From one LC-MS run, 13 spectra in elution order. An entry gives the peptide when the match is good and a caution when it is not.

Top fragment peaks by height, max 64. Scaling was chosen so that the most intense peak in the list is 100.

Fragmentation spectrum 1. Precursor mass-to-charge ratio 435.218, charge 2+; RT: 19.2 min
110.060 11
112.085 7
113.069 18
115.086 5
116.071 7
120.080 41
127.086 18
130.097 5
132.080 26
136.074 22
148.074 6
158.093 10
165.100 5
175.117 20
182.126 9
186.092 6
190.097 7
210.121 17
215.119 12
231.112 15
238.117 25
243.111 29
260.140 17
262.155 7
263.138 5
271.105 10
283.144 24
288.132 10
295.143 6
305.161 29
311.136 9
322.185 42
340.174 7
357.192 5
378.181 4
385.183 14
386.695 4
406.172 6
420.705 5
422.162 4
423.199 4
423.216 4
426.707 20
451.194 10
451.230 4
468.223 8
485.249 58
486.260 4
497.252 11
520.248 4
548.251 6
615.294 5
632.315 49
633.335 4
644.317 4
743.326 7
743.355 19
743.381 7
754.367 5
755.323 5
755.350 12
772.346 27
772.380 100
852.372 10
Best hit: no reliable match

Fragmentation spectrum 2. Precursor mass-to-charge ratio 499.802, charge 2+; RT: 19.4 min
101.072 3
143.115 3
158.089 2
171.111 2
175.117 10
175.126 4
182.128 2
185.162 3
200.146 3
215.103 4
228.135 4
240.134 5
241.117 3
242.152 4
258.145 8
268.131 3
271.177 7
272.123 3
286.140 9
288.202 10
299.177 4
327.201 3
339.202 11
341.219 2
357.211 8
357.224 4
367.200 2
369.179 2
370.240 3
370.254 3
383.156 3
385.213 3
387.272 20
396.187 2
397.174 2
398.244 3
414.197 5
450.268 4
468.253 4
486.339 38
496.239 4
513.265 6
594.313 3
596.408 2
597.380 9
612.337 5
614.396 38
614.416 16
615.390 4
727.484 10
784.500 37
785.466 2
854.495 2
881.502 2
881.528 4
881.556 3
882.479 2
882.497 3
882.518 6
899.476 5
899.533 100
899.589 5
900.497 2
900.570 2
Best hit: unassigned
A peptide near this m/z would explain some peaks: VNGLQVVLR/2 at m/z 499.31, with y1 175.117, y2 288.202, y3 387.272, y4 486.339, y5 614.396, y6 727.484, y7 784.500

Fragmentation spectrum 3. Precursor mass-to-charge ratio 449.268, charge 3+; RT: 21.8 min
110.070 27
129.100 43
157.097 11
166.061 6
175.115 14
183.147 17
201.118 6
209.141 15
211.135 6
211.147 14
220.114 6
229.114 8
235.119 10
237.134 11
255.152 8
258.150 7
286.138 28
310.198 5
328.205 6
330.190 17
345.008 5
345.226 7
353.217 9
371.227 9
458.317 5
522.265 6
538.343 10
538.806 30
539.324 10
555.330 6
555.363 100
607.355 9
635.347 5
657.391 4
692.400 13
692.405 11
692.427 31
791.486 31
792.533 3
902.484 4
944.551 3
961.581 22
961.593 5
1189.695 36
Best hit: none found

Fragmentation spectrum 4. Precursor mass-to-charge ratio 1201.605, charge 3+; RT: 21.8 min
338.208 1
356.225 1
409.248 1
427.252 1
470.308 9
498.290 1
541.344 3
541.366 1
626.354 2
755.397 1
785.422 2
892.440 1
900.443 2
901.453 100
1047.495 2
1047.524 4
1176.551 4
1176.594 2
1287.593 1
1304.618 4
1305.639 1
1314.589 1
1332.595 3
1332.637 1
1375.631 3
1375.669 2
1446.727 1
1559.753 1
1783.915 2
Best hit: AQAELGVAVADSVLADYERVVDDVDLASISARER
Confidence: tentative, 60%
Close rivals: none in contention
Annotated peaks:
892.440: y16-NH3^2
1446.727: y13
1783.915: y16-NH3

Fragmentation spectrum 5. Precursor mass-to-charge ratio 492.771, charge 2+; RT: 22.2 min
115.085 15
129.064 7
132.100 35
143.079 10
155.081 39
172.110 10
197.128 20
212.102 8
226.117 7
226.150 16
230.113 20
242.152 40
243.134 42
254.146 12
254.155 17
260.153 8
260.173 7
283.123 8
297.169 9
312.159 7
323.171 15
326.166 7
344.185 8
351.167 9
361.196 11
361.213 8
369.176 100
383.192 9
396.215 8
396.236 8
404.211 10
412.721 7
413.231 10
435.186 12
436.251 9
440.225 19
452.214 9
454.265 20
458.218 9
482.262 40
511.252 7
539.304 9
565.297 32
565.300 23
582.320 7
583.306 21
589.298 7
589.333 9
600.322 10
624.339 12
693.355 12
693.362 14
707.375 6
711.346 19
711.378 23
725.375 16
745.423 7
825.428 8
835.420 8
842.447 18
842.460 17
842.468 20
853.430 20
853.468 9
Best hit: no confident match

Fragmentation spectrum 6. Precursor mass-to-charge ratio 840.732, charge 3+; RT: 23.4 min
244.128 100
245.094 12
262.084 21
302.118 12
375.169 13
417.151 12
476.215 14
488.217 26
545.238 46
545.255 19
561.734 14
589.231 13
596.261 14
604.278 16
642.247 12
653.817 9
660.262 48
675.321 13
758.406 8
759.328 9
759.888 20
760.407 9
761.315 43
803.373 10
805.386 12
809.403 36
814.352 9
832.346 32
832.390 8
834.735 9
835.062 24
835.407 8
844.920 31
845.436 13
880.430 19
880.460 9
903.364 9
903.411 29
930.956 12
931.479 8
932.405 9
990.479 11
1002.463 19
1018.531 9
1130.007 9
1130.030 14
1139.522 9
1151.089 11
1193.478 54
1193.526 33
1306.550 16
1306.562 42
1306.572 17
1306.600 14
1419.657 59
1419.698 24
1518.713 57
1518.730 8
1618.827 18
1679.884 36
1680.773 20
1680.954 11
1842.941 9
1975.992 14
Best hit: no confident match

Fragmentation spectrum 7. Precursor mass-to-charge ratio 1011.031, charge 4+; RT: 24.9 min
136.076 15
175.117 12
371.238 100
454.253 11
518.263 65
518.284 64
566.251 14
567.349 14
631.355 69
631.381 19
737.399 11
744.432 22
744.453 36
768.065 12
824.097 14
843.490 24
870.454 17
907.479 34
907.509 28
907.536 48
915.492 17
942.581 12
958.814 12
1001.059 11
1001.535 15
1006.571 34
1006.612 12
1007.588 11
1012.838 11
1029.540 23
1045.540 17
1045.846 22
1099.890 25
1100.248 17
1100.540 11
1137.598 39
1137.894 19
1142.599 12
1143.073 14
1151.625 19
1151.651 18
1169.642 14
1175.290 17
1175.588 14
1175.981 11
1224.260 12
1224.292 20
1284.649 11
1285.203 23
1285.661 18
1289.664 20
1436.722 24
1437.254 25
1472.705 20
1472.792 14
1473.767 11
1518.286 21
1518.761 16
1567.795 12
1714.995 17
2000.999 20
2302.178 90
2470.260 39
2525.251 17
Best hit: unidentified

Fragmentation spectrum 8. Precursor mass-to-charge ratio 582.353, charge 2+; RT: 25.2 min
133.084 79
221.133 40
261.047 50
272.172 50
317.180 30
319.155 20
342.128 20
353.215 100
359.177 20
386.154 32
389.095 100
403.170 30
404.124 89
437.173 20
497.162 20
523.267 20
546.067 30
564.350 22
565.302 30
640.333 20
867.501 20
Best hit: no confident match

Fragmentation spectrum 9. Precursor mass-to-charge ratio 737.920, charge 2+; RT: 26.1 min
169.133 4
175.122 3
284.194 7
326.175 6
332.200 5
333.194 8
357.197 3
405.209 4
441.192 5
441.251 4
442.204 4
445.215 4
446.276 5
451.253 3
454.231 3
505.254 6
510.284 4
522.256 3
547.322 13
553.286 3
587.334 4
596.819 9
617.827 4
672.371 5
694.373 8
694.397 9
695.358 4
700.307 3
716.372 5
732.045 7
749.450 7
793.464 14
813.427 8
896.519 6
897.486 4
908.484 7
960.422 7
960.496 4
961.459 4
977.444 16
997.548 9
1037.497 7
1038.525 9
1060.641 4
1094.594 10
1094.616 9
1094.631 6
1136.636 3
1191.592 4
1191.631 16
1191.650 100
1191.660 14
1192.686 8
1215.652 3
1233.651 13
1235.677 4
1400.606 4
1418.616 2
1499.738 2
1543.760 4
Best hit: GLLPPTFSLVGFAR
Confidence: leaning, 80%
Close rivals: none in contention
Annotated peaks:
175.122: y1
284.194: b3
587.334: y11-H2O^2
749.450: y7
813.427: b8
896.519: y8
997.548: y9
1094.594: y10
1191.650: y11

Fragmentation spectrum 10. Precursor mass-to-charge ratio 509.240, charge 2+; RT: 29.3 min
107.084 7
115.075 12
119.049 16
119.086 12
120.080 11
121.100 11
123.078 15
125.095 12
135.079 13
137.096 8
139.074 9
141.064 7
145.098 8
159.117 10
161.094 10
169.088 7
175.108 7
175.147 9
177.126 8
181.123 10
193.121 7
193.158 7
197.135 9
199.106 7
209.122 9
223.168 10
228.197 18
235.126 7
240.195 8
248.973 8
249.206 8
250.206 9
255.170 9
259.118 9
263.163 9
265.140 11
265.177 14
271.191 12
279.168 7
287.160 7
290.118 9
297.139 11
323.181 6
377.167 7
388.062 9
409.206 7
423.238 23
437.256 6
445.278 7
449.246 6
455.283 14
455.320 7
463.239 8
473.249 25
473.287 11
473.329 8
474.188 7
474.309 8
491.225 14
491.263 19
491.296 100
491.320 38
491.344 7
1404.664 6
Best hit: no peptide assigned

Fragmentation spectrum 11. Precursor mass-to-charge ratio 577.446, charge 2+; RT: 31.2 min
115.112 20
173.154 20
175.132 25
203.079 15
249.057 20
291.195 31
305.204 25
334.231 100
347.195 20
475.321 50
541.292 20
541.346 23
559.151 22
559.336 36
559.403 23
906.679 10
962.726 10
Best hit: unknown

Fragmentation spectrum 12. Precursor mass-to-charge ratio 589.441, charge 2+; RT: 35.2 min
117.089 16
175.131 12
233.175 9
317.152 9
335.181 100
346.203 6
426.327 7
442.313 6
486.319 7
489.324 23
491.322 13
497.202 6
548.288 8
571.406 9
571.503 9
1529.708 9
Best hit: unknown

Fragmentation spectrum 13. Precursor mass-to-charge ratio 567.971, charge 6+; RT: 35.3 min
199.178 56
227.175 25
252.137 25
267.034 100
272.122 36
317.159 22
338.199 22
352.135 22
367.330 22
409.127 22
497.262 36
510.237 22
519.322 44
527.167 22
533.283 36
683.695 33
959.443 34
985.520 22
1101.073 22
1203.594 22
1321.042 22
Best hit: unidentified

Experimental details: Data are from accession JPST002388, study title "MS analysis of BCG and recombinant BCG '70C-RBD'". Sample conditions: organism: Mycobacterium bovis BCG; medium: Sauton medium; extract: SDS-PAGE gel band, in-gel trypsin digest. For digestion, trypsin was used. Recorded on TripleTOF 5600.